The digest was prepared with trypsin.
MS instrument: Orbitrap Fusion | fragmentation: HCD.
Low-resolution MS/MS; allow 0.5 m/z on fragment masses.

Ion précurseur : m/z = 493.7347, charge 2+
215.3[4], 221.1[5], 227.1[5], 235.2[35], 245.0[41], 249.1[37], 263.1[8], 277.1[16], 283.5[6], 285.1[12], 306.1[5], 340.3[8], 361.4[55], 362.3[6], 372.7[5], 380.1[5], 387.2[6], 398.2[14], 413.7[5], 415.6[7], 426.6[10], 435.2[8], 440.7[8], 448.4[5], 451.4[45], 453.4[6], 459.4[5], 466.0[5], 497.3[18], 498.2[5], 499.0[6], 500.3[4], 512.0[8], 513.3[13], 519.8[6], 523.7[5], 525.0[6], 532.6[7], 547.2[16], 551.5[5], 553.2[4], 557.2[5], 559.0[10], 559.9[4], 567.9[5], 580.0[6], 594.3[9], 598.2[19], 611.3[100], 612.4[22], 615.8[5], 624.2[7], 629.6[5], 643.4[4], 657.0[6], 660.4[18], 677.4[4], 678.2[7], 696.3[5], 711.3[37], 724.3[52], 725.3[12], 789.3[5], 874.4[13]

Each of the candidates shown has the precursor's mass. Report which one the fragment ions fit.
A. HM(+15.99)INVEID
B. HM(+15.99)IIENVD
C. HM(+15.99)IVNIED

The answer is C, HM(+15.99)IVNIED.

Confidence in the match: strong
Peak annotations:
mz,ion
263.1,y2
285.1,b2
398.2,b3
497.3,b4
249.1,b4^2
611.3,b5
724.3,b6
245.0,y2-H2O
380.1,b3-H2O
594.3,b5-NH3
498.2,b4 M+1
612.4,b5 M+1
725.3,b6 M+1